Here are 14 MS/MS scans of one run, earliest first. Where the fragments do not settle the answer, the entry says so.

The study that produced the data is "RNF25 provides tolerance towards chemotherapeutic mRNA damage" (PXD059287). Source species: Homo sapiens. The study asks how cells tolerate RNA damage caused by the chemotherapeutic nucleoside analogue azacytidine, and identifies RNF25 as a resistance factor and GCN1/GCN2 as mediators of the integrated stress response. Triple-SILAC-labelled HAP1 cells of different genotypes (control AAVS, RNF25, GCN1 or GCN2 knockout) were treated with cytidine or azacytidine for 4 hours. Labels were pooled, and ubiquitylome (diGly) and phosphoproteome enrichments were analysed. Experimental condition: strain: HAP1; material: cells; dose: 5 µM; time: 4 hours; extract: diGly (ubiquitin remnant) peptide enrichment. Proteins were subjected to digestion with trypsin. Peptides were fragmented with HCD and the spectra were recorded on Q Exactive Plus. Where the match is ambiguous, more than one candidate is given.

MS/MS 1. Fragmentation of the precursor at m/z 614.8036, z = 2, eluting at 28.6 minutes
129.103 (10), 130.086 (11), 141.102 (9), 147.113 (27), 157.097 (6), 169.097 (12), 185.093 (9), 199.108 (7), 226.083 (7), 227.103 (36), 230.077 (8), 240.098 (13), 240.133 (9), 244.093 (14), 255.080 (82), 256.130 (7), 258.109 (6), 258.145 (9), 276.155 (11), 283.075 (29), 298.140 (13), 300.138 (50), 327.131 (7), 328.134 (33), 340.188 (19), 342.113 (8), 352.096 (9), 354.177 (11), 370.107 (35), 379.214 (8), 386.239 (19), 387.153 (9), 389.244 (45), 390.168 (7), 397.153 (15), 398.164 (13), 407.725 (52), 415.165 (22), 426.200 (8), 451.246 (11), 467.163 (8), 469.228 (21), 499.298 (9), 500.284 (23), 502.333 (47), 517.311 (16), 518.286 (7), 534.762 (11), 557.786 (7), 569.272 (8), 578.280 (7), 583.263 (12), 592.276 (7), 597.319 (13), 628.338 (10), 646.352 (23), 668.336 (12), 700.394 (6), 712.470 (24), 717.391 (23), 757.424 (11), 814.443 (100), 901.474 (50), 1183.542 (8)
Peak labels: y1 (147.113) | y3 (517.311) | y4 (646.352) | y5 (717.391) | y6 (814.443) | y6++ (407.725) | y7 (901.474) | y7++ (451.246) | b2 (328.134) | b3 (415.165) | y1-H2O (129.103) | y1-NH3 (130.086) | y3-H2O (499.298) | y3-NH3 (500.284) | y4-H2O (628.338) | b3-H2O (397.153) | a2 (300.138) | int PA-CO (141.102) | int SP-CO (157.097) | int PA (169.097) | int SP (185.093) | int EQ-H2O (240.098) | int SPA (256.130) | int EQ (258.109) | int PAE (298.140) | int PAEQ (426.200) | int PAEQK[+114.0429] (668.336)
Candidate sequences:
1) C[+125.0477]VSPAEQK[+114.0429]K, probability 90%

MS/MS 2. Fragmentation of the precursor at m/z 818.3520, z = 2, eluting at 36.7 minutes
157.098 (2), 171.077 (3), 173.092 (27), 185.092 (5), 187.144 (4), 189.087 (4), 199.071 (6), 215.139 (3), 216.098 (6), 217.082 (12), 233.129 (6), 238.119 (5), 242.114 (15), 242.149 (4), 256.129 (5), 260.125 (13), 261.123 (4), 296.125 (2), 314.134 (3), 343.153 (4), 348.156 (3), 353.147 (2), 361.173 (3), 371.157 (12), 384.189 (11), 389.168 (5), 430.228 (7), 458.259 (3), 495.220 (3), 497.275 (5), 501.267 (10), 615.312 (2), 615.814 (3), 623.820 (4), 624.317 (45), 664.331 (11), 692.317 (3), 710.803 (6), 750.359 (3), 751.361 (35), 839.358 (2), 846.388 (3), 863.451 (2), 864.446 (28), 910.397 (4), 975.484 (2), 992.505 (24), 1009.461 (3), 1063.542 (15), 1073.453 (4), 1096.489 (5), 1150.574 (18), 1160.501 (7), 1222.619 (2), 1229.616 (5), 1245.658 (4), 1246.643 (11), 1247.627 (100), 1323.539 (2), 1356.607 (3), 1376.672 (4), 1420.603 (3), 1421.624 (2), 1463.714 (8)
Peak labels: y6 (692.317) | y7 (839.358) | y8 (910.397) | y9 (1073.453) | y10 (1160.501) | y11 (1323.539) | y12 (1420.603) | y12++ (710.803) | b2 (216.098) | y8-CH4SO (846.388) | y9-CH4SO (1009.461) | y10-CH4SO (1096.489) | y12-CH4SO (1356.607) | b2-NH3 (199.071) | b3-NH3 (296.125)
Candidate sequences:
1) TNPYSYAM[Oxidation]STEEAR, probability 90%
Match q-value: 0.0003

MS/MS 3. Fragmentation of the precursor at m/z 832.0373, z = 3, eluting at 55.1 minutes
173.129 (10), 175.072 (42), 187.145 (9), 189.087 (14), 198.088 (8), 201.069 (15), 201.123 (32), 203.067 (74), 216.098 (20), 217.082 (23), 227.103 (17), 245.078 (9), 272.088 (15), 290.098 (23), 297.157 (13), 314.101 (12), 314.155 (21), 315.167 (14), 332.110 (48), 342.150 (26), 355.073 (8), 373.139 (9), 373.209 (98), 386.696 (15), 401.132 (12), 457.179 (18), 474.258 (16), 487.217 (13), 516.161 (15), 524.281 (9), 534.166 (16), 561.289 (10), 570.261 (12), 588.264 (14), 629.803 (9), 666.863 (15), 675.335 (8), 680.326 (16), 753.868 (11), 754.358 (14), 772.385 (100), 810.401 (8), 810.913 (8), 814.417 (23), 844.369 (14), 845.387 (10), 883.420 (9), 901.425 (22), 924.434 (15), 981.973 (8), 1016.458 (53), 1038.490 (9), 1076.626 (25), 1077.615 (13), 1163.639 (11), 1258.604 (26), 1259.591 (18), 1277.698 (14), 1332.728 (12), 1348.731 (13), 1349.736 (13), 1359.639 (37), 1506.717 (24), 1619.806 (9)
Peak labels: y3 (373.209) | y4 (474.258) | y5 (561.289) | y6 (675.335) | y7 (772.385) | y7++ (386.696) | y8 (901.425) | y9 (1016.458) | y10 (1258.604) | y10++ (629.803) | y11 (1359.639) | y11++ (680.326) | y12 (1506.717) | y12++ (753.868) | y13 (1619.806) | y13++ (810.401) | y14++ (924.434) | y16++ (1038.490) | b2 (203.067) | b3 (290.098) | b5 (534.166) | y8-H2O (883.420) | b3-H2O (272.088) | b4-H2O (401.132) | b5-H2O (516.161) | a2 (175.072) | int ST (189.087) | int SE (217.082) | int EP (227.103) | int ED (245.078) | int DSE-H2O (314.101) | int IC[+125.0477]-CO (314.155) | int DSE (332.110) | int IC[+125.0477] (342.150) | int DIC[+125.0477] (457.179) | int K[+114.0429]DE (487.217) | int DIC[+125.0477]L (570.261) | int TK[+114.0429]DE (588.264)
Candidate sequences:
1) SDSEDIC[+125.0477]LFTK[+114.0429]DEPNSTPEK, probability 90%

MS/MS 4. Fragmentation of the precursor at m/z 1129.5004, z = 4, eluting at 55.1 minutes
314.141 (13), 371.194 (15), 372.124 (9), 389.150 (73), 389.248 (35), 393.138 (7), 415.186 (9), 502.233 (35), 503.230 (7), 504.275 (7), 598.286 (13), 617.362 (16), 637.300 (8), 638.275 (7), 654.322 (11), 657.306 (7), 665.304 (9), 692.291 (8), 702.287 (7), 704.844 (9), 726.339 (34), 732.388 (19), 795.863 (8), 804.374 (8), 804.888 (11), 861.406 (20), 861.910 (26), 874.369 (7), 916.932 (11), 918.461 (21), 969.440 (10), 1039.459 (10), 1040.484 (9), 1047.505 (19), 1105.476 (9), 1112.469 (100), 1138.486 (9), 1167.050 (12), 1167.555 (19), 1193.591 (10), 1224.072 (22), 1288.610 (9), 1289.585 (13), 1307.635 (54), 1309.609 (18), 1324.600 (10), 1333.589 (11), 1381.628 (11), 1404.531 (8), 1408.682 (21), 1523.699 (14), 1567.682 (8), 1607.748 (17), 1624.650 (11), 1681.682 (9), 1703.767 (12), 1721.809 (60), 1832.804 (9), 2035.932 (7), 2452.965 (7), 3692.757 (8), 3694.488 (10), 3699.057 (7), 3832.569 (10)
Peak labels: y2 (389.248) | y3 (504.275) | y4 (617.362) | y5 (732.388) | y6 (918.461) | y7 (1047.505) | y9 (1307.635) | y9++ (654.322) | y10 (1408.682) | y10++ (704.844) | y11 (1523.699) | y13 (1721.809) | y13++ (861.406) | y20++ (1224.072) | y21++ (1288.610) | b3 (389.150) | b4 (502.233) | b5 (665.304) | y12-NH3 (1607.748) | y12-NH3++ (804.374) | y13-H2O (1703.767) | y14-NH3 (1832.804) | y14-NH3++ (916.932) | y19-NH3++ (1167.050) | b3-NH3 (372.124) | b9-NH3++ (503.230) | a5 (637.300) | int QEL (371.194) | int YGDG (393.138) | int PTDT (415.186) | int PDSLGQ (598.286) | y13++ M+1 (861.910) | y19-NH3++ M+1 (1167.555)
Candidate sequences:
1) MQELYGDGKDGDTQTDAGGEPDSLGQQPTDTPYEWDLDK[GG]K, probability 85%
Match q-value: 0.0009

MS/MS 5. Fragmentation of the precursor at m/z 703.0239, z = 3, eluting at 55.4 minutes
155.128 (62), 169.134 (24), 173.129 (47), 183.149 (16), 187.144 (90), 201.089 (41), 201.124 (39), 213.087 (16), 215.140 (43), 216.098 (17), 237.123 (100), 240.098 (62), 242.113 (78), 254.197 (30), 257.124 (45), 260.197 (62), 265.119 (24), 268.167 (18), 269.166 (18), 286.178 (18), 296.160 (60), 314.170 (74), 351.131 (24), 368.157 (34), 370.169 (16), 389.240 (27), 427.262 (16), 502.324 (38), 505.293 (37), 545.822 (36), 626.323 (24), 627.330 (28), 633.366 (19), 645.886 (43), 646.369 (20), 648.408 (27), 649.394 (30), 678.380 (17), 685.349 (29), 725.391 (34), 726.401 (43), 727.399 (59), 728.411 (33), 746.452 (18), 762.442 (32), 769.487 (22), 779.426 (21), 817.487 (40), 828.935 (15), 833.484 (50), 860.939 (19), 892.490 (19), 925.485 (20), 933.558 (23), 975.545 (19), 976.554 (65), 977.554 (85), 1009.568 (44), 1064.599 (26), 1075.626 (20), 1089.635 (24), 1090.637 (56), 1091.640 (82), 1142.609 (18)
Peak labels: y2 (260.197) | y3 (389.240) | y4 (502.324) | y5 (633.366) | y6 (746.452) | y7 (817.487) | b2 (242.113) | b3 (370.169) | y14-NH3++ (860.939)
Candidate sequences:
1) [Acetyl]-AQQQM[Oxidation]TSSQK[GG]ALMLELK, probability 75%
2) [Acetyl]-AQQQMTSSQK[GG]ALM[Oxidation]LELK, probability 15%
Same sequence; the site is what is uncertain.

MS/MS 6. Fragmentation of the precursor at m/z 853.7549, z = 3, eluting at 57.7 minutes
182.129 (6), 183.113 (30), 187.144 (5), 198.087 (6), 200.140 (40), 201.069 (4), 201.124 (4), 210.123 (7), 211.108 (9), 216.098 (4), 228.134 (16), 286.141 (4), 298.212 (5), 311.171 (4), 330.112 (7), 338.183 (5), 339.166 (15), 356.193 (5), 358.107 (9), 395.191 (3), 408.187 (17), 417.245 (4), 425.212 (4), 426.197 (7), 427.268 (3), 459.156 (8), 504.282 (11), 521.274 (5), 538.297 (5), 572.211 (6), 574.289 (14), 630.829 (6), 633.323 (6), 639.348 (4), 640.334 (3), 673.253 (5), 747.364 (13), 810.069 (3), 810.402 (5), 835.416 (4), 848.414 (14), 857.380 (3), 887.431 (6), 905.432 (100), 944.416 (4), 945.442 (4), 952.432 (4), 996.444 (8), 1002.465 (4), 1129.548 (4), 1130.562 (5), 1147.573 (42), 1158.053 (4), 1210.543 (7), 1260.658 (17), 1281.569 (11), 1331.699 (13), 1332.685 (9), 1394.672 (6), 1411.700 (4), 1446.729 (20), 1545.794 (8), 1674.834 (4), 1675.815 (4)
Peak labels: y3 (417.245) | y4 (504.282) | y5 (633.323) | y6 (747.364) | y7 (848.414) | y8 (905.432) | y9 (1147.573) | y9++ (574.289) | y10 (1260.658) | y10++ (630.829) | y11 (1331.699) | y12 (1446.729) | y13 (1545.794) | y14 (1674.834) | y16++ (1002.465) | b2 (228.134) | b3 (356.193) | y8-H2O (887.431) | y9-H2O (1129.548) | y9-NH3 (1130.562) | y19-NH3++ (1158.053) | b2-H2O (210.123) | b2-NH3 (211.108) | b3-H2O (338.183) | b3-NH3 (339.166) | b4-H2O (425.212) | b4-NH3 (426.197) | b5-H2O (538.297) | b6-H2O (639.348) | b6-NH3 (640.334) | b8-H2O (996.444) | b10-H2O (1210.543) | b11-H2O (1281.569) | b12-H2O (1394.672) | a2 (200.140) | int SL-H2O (183.113) | int QS-H2O (198.087) | int SL (201.124) | int QS (216.098) | int VDA (286.141) | int TC[+125.0477] (330.112) | int C[+125.0477]E (358.107) | int ALK[+114.0429] (427.268) | int TC[+125.0477]E (459.156)
Candidate sequences:
1) QVQSLTC[+125.0477]EVDALK[+114.0429]GTNESLER, probability 90%

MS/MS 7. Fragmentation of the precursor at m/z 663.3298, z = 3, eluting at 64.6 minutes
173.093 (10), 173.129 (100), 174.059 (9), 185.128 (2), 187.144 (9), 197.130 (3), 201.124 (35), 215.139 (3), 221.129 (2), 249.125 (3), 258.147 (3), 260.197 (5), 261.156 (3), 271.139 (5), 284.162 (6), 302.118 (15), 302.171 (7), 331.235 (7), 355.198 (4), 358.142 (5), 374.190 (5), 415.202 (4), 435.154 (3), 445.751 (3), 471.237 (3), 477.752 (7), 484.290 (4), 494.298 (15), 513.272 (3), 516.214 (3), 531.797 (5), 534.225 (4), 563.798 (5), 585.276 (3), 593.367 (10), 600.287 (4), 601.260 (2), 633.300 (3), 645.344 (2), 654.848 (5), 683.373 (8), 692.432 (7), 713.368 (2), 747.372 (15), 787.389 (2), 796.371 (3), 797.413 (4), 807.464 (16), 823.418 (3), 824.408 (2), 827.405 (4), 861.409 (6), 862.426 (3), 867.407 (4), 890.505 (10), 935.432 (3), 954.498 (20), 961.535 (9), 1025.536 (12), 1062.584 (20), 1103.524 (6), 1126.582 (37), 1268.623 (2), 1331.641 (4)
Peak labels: y2 (261.156) | y6 (747.372) | y6++ (374.190) | y7 (861.409) | y11 (1331.641) | y12++ (787.389) | b1 (174.059) | b2 (302.118) | b3 (415.202) | y6-CH4SO (683.373) | y7-CH4SO (797.413)
Candidate sequences:
1) [Acetyl]-MQLK[GG]PMEINPEM[Oxidation]LNK, probability 90%
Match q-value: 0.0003
Further peaks fit a co-eluting peptide: TVTAM[Oxidation]DVVYALK (2+), giving b2 (201.124) | y2 (260.197) | b3 (302.171) | y3 (331.235) | y4 (494.298) | y5 (593.367) | y6 (692.432) | y7 (807.464) | y8 (954.498) | y9 (1025.536) | y10 (1126.582)

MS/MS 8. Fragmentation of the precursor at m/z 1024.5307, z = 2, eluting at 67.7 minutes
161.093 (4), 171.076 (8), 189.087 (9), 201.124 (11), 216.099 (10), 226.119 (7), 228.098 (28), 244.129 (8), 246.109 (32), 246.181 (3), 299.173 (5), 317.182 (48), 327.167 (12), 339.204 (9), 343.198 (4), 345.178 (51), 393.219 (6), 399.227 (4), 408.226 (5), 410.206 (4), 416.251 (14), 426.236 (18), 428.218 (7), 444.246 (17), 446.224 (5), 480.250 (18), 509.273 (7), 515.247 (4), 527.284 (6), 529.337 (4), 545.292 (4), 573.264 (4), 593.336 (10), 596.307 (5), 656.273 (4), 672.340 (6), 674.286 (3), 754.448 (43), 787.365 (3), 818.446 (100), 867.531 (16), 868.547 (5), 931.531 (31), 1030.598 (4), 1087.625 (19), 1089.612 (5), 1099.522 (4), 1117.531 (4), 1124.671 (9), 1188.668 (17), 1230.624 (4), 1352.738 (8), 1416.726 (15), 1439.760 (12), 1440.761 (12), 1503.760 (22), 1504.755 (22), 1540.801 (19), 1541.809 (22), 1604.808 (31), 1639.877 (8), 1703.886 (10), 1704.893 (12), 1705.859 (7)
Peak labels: y2 (246.181) | y3 (393.219) | y4 (480.250) | y5 (593.336) | y7 (818.446) | y8 (931.531) | y9 (1030.598) | y10 (1087.625) | y11 (1188.668) | y12 (1416.726) | y13 (1503.760) | y14 (1604.808) | y15 (1703.886) | b2 (189.087) | b3 (246.109) | b4 (345.178) | b5 (444.246) | b6 (545.292) | b11 (1117.531) | y5-CH4SO (529.337) | y7-CH4SO (754.448) | y8-CH4SO (867.531) | y11-CH4SO (1124.671) | y13-CH4SO (1439.760) | y14-CH4SO (1540.801) | y15-CH4SO (1639.877) | b2-H2O (171.076) | b3-H2O (228.098) | b4-H2O (327.167) | b5-H2O (426.236) | b6-H2O (527.284) | b11-H2O (1099.522) | a2 (161.093) | a4 (317.182) | a5 (416.251) | int VT (201.124) | int PQ (226.119) | int SGV (244.129) | int LPQ (339.204) | int SGVV (343.198) | int PQLSM[+15.9949]V (672.340) | y13-CH4SO M+1 (1440.761) | y13 M+1 (1504.755) | y14-CH4SO M+1 (1541.809) | y15 M+1 (1704.893)
Candidate sequences:
1) TSGVVTSC[+125.0477]TGVLPQLSM[+15.9949]VK, probability 90%

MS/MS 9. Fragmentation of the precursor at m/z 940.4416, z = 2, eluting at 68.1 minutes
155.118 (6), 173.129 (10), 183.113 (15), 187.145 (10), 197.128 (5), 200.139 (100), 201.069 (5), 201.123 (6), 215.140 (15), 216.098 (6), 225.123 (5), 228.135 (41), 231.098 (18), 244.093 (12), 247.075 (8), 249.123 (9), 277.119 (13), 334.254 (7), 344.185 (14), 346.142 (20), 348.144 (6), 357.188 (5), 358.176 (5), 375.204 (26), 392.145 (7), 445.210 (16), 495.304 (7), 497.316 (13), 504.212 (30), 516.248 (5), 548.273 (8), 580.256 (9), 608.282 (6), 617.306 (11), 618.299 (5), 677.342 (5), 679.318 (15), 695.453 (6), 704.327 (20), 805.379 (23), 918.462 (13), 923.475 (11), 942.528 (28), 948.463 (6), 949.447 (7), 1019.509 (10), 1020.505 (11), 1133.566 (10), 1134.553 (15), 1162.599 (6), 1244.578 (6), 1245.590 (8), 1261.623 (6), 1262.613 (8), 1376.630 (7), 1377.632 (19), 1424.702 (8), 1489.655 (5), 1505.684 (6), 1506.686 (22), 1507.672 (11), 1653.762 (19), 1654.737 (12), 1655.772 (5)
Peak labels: y3 (504.212) | y4 (617.306) | y5 (704.327) | y6 (805.379) | y7 (918.462) | y8 (1019.509) | y9 (1133.566) | y10 (1261.623) | y11 (1376.630) | y12 (1505.684) | b2 (228.135) | b3 (375.204) | y10-NH3 (1244.578) | b3-H2O (357.188) | b3-NH3 (358.176) | b11-H2O (1245.590) | a2 (200.139) | int SI-CO (173.129) | int SI-H2O (183.113) | int TL-CO (187.145) | int TL-H2O (197.128) | int SI (201.123) | int TL (215.140) | int NT (216.098) | int DQ (244.093) | int FE-CO (249.123) | int FE (277.119) | int FED (392.145) | y8 M+1 (1020.505)
Candidate sequences:
1) NLFEDQNTLTSIC[+125.0477]EK, probability 90%

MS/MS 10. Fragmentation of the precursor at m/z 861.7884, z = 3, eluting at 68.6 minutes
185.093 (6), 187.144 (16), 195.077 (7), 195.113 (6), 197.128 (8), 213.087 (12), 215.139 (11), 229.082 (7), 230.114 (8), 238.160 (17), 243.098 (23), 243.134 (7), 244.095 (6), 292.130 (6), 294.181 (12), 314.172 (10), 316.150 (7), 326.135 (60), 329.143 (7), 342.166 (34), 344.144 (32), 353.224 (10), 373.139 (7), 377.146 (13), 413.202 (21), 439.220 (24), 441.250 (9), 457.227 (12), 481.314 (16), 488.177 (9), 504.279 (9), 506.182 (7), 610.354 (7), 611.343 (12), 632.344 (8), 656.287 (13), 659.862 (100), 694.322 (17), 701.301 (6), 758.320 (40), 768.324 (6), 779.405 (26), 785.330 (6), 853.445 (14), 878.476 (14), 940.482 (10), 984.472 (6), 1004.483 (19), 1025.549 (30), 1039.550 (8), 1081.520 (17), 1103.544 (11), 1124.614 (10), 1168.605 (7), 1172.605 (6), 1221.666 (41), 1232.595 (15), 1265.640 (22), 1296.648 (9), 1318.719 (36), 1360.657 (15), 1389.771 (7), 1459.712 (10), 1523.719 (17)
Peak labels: y3 (504.279) | y4 (632.344) | y5 (779.405) | y6 (878.476) | y7 (1025.549) | y8 (1124.614) | y9 (1221.666) | y10 (1318.719) | y10++ (659.862) | b2 (229.082) | b3 (342.166) | b4 (413.202) | b6 (656.287) | b7 (785.330) | b10 (1081.520) | b12 (1265.640) | b16++ (853.445) | a3 (314.172) | int PP (195.113) | int PV (197.128) | int NE (244.095) | int PPV (294.181) | int NEE (373.139) | int PPVF (441.250)
Candidate sequences:
1) [Acetyl]-ADLANEEKPAIAPPVFVFQK[GG]DK, probability 95%
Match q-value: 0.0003

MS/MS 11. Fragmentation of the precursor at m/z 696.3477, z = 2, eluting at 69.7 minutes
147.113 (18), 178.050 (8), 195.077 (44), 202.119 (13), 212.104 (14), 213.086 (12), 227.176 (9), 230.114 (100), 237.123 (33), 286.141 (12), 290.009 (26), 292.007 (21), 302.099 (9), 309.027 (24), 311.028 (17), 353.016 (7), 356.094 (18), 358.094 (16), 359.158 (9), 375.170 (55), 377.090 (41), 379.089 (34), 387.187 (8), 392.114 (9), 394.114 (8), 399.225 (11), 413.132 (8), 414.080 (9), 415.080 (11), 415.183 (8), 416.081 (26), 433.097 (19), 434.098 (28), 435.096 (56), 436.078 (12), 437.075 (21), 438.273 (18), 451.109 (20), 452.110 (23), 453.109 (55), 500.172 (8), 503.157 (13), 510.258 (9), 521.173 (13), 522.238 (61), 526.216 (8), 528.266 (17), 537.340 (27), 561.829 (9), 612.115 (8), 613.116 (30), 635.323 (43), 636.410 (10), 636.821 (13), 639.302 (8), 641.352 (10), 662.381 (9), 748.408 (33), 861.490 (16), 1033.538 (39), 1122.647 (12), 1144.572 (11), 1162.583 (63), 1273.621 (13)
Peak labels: y1 (147.113) | y2 (375.170) | y3 (522.238) | y4 (635.323) | y5 (748.408) | y6 (861.490) | y8 (1033.538) | y9 (1162.583) | b2 (230.114) | b3 (359.158) | y9-H2O (1144.572) | y10-NH3 (1273.621) | y10-H2O++ (636.821) | b2-H2O (212.104) | b2-NH3 (213.086) | a2 (202.119) | int GDI (286.141) | int EGD (302.099) | int GDIL (399.225) | int EGDI (415.183)
Candidate sequences:
1) TQEGDILLFC[+125.0477]K, probability 90%

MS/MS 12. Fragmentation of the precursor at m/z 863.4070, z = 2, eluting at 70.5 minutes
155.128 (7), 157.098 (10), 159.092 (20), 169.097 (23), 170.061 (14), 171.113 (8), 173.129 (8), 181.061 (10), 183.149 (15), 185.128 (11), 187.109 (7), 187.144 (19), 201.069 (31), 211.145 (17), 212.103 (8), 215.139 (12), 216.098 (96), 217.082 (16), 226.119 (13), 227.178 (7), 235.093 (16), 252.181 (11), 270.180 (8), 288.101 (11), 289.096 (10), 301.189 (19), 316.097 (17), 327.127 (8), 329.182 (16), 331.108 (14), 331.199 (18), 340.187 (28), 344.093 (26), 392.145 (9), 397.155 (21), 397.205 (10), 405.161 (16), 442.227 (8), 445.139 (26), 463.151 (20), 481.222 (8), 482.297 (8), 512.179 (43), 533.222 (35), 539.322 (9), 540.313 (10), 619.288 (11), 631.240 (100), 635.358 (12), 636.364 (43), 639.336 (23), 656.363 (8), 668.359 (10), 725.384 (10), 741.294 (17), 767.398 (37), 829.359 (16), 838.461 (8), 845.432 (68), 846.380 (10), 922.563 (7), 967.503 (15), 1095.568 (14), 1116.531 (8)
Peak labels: y2 (235.093) | y3 (463.151) | y5 (631.240) | b2 (216.098) | b3 (329.182) | b5 (539.322) | b6 (668.359) | b7 (725.384) | b8 (838.461) | b9 (967.503) | b10 (1095.568) | y2-H2O (217.082) | y3-H2O (445.139) | y6-H2O (741.294) | a3 (301.189) | int PLE (340.187) | int PAC[+125.0477] (397.155) | int PAC[+125.0477]D (512.179) | int PLEGLE (639.336)
Candidate sequences:
1) SQLPLEGLEQPAC[+125.0477]DT, probability 90%

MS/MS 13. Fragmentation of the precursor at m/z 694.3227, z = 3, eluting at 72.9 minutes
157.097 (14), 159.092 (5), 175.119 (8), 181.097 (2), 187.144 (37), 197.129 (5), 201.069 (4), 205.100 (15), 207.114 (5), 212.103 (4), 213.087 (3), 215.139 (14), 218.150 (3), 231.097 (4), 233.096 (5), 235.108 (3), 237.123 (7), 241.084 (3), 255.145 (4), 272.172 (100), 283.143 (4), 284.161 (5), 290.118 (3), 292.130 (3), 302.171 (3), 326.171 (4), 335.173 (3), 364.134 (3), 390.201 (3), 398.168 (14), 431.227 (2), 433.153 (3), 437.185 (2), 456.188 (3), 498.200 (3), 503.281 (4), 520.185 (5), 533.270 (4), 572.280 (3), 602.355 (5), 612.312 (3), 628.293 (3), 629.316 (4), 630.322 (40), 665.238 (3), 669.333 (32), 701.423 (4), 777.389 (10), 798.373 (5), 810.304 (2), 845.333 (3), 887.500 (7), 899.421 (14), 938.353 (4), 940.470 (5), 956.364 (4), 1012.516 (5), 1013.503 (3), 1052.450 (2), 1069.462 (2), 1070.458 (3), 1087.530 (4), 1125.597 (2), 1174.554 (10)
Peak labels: y1 (175.119) | y2 (272.172) | y5 (572.280) | y6 (669.333) | y6++ (335.173) | y7 (798.373) | y8 (899.421) | y9 (1012.516) | y10 (1125.597) | b2 (233.096) | b3 (290.118) | b4 (437.185) | b5 (665.238) | b7 (956.364) | b8 (1069.462) | y2-NH3 (255.145) | b6-H2O (810.304) | b7-H2O (938.353) | a2 (205.100) | int LT-CO (187.144) | int LT-H2O (197.129) | int PN (212.103) | int DP (213.087) | int LT (215.139) | int TE (231.097) | int PNA (283.143) | int YQ (292.130) | int PNAD (398.168) | int GFC[+125.0477] (433.153) | int C[+125.0477]YQ (520.185) | b8 M+1 (1070.458)
Candidate sequences:
1) TMGFC[+125.0477]YQILTEPNADPR, probability 90%
Further peaks fit a co-eluting peptide: EEGWWVVIGDAK (2+), giving y2 (218.150) | y4 (390.201) | y5 (503.281) | y6 (602.355) | y7 (701.423) | y8 (887.500)

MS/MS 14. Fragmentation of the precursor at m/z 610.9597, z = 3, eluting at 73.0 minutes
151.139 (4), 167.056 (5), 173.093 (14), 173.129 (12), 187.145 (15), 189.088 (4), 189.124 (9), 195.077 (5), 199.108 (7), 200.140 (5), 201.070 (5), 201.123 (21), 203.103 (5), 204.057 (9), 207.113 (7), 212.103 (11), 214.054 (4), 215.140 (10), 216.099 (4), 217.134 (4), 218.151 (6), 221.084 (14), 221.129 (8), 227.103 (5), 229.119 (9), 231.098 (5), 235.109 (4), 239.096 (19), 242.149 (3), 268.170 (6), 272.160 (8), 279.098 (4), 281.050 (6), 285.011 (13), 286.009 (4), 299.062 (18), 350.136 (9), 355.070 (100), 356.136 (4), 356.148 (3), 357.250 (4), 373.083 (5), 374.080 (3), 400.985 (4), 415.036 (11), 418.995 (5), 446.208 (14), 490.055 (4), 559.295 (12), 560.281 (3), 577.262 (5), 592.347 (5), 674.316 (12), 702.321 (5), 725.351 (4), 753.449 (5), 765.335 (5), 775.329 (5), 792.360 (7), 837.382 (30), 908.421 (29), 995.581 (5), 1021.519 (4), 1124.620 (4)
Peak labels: y2 (218.151) | y3 (446.208) | y4 (559.295) | y5 (674.316) | y6 (837.382) | y7 (908.421) | b2 (173.093) | y2-H2O (200.140) | y2-NH3 (201.123) | b6-H2O (577.262) | b8-H2O (792.360) | int AYD (350.136)
Candidate sequences:
1) TASTSFTNIAYDLC[+125.0477]AK, probability 90%